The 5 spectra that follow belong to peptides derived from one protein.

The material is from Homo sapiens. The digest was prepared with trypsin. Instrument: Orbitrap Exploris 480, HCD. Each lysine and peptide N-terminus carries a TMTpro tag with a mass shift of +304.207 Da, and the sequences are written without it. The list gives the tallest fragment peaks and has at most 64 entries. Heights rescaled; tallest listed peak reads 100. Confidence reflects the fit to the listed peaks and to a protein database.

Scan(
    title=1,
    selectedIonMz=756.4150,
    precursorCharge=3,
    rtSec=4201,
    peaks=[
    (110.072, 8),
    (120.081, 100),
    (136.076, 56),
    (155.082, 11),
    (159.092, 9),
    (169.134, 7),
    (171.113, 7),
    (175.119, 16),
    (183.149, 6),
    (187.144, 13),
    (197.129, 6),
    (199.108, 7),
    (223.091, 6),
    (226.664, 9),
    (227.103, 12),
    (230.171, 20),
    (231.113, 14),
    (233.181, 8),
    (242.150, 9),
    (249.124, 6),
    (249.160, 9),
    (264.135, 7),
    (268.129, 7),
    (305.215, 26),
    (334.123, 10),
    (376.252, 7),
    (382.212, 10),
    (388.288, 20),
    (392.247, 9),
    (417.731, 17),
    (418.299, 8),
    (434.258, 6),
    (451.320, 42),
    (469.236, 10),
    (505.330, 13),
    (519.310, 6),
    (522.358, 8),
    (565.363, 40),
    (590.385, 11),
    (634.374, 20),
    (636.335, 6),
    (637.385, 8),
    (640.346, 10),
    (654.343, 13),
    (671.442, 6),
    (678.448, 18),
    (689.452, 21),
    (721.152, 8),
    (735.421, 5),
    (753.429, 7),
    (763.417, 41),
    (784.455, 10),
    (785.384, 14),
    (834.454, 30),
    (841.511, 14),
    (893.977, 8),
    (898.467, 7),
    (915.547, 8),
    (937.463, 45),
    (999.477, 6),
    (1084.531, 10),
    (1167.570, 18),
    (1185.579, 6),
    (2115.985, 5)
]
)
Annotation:
120.08	imm. F
136.08	imm. Y
231.11	internal-FT-H2O
242.15	internal-LQ
249.12	internal-FT
305.22	tag ion
392.25	b1
451.32	y1
505.33	b2
565.36	y2
634.37	b3
678.45	y3
735.42	a4
763.42	b4
834.45	b5
841.51	y4
937.46	b6
1084.53	b7
1167.57	b8-H2O
1185.58	b8
Candidate peptides:
#1 SIEEACFTLQYLNK - 0.99

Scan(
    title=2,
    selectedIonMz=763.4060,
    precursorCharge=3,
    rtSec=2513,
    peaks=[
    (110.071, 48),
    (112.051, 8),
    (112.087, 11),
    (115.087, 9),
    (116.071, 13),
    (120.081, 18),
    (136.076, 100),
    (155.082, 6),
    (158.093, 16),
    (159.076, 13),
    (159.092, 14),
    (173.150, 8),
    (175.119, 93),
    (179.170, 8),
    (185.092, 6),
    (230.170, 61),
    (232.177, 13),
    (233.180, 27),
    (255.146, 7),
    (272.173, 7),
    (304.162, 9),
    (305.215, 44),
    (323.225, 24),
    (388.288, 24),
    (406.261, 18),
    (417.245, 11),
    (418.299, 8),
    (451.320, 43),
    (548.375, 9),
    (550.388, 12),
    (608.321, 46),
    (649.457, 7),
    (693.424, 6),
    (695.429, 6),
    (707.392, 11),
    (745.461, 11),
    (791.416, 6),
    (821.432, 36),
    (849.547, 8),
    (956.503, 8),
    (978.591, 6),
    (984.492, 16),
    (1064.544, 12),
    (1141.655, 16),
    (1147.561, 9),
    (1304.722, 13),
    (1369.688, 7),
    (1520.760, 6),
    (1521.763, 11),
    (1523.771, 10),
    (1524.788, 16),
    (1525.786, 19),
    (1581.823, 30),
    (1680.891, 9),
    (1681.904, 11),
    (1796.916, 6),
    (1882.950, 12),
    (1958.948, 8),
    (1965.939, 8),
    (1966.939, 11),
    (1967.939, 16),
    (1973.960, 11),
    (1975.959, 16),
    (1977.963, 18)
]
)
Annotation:
112.09	imm. R-NH3
136.08	imm. Y
158.09	y1-NH3
175.12	y1
304.16	y2
305.22	tag ion
406.26	b1
417.25	y3
608.32	b3
707.39	b4
791.42	y10 2+
821.43	b6
849.55	y4
956.50	a7
978.59	y5
984.49	b7
1141.66	y6
1147.56	b8
1304.72	y7
1524.79	y9
1525.79	y9 isotope
1581.82	y10
1680.89	y11
1681.90	y11 isotope
1882.95	y13
Candidate peptides:
#1 TSDVGGYYYEKIER - 0.99

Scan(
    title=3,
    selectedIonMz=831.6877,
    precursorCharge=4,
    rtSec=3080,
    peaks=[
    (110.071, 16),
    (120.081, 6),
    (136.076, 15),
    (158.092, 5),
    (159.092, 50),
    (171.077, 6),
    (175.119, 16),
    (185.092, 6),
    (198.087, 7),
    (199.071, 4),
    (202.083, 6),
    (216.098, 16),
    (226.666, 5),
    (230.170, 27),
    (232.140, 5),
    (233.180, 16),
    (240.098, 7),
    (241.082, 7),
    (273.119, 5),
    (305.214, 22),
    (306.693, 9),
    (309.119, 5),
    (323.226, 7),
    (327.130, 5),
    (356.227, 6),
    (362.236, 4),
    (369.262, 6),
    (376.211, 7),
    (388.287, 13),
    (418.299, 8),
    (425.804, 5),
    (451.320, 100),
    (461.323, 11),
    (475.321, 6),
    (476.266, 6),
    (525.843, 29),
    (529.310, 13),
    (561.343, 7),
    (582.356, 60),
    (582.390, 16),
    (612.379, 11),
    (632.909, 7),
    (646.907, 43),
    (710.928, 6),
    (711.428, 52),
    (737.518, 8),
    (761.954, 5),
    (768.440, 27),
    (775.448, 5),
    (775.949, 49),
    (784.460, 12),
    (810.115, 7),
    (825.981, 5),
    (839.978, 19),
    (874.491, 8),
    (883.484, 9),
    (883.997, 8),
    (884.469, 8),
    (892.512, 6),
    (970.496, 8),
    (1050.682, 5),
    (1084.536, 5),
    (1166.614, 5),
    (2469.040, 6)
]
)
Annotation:
159.09	imm. W
198.09	internal-QS-H2O
202.08	internal-NS
216.10	internal-QS
273.12	internal-SQG
305.21	tag ion
369.26	b1 2+
376.21	y3-NH3 2+
425.80	b2 2+
451.32	y1
461.32	b3 2+
525.84	b4 2+
582.36	y2
582.39	b5 2+
646.91	b6 2+
711.43	b7 2+
737.52	b1
768.44	y3
775.95	b8 2+
839.98	b9 2+
874.49	b10-H2O 2+
970.50	y5
1050.68	b4
1084.54	y6
Candidate peptides:
#1 KIAELEEEQSQGSTTNSDWMK - 0.99

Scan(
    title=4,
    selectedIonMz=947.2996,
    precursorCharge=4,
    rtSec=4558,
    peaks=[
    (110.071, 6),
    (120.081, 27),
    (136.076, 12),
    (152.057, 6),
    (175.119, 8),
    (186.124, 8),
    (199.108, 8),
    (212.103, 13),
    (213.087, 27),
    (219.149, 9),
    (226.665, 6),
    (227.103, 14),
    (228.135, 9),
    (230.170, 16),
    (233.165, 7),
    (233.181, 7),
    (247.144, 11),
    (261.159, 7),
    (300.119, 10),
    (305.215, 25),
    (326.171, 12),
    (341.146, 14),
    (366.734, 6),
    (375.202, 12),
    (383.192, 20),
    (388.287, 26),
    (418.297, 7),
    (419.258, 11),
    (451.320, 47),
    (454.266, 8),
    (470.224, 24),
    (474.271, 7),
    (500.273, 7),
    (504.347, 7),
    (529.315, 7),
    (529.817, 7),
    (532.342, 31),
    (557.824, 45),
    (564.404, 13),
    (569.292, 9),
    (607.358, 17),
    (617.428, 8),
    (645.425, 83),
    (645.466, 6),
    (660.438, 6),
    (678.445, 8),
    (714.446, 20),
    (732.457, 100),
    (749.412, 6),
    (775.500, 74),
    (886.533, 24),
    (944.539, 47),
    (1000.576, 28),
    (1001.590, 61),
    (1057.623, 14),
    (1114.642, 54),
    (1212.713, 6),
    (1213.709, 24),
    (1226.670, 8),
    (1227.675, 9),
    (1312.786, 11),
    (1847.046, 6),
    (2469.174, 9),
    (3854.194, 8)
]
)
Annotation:
120.08	imm. F
199.11	internal-PE-CO
212.10	internal-NP
213.09	internal-PD
219.15	internal-VF-CO
227.10	internal-PE
228.14	internal-LN
233.17	internal-FL-CO
247.14	internal-VF
261.16	internal-FL
300.12	internal-SPD
305.22	tag ion
326.17	internal-PDL
341.15	internal-PEN
375.20	internal-FLN
383.19	internal-PDLG
419.26	b1
451.32	y1
474.27	internal-VFLN
504.35	a2
532.34	b2
564.40	y2
617.43	a3
645.43	b3
660.44	y3-H2O
678.45	y3
714.45	b4-H2O
732.46	b4
775.50	y4
886.53	y5-H2O
944.54	b6
1000.58	internal-PENLKN
1001.59	y6
1057.62	b7
1114.64	b8
1213.71	b9
1312.79	b10
Candidate peptides:
#1 NLISPDLGVVFLNVPENLKNPEPNIK - 0.99

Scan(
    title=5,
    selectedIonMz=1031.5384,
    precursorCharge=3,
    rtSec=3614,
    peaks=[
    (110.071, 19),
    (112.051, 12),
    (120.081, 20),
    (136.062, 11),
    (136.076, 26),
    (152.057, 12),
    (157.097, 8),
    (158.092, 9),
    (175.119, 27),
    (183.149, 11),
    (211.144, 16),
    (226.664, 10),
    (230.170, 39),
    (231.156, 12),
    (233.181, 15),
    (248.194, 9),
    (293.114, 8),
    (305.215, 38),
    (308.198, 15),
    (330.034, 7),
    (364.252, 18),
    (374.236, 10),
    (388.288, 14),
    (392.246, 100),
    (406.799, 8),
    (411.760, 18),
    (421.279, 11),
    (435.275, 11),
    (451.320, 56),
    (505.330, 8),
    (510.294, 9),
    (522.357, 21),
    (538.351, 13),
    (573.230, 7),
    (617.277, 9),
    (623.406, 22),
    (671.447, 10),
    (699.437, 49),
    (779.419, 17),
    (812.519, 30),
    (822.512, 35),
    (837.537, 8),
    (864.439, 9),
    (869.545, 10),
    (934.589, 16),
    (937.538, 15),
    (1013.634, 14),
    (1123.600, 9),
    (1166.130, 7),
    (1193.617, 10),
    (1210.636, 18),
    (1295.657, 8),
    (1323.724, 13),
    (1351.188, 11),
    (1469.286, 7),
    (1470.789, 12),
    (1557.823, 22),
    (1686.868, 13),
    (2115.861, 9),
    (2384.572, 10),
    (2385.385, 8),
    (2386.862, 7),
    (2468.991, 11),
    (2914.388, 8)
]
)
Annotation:
120.08	imm. F
136.08	imm. Y
158.09	y1-NH3
175.12	y1
183.15	internal-PL-CO
211.14	internal-PL
293.11	internal-YE
305.22	tag ion
308.20	internal-PPL
364.25	a1
392.25	b1
411.76	y5 2+
421.28	internal-PPLI
671.45	a4
699.44	b4
779.42	y12 2+
812.52	b5
822.51	y5
869.55	b6
937.54	y6
1123.60	y8
1193.62	y9-NH3
1210.64	y9
1323.72	y10
1351.19	y23 2+
1470.79	y11
1557.82	y12
1686.87	y13
Candidate peptides:
#1 SPPLIGSESAYESFLSADDKASGR - 0.99

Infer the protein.
Microtubule-associated protein 1B (MAP1B, P46821).